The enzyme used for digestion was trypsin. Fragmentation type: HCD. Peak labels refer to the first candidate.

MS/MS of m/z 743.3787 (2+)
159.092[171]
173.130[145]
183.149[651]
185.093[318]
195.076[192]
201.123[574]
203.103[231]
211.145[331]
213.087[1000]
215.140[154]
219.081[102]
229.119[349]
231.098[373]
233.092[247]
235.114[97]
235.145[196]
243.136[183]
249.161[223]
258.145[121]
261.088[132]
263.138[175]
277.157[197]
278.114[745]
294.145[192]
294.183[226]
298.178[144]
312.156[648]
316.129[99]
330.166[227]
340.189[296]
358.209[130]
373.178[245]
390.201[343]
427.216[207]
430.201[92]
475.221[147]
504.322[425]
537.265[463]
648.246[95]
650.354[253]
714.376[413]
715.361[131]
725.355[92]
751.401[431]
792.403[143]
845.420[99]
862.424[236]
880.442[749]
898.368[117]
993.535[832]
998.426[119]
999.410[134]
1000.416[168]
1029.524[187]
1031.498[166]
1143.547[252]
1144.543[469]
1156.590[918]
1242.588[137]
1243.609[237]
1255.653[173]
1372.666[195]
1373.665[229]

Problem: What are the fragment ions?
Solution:
173.13 internal TV-CO
201.12 internal TV
203.10 a_2
213.09 b_2-H2O
215.14 internal TL
231.10 b_2
235.15 internal VY-CO
243.14 internal LE
249.16 internal YL-CO
258.15 y_2-H2O
263.14 internal VY
277.16 internal YL
312.16 b_3-H2O
330.17 b_3
373.18 y_3-NH3
390.20 y_3
475.22 b_4-H2O
537.27 y_4
650.35 y_5
751.40 y_6
862.42 y_7-H2O
880.44 y_7
993.54 y_8
1156.59 y_9
1255.65 y_10

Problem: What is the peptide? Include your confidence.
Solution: {"ETVYLETLFNEK": "99%"}

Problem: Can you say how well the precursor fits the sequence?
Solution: By calculation the m/z is 743.3772, which means an error of +2.0 ppm.

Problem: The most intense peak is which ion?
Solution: Assignment for m/z 213.087: b_2-H2O, i.e. the first 2 residues (ET), charge 1+ after loss of water.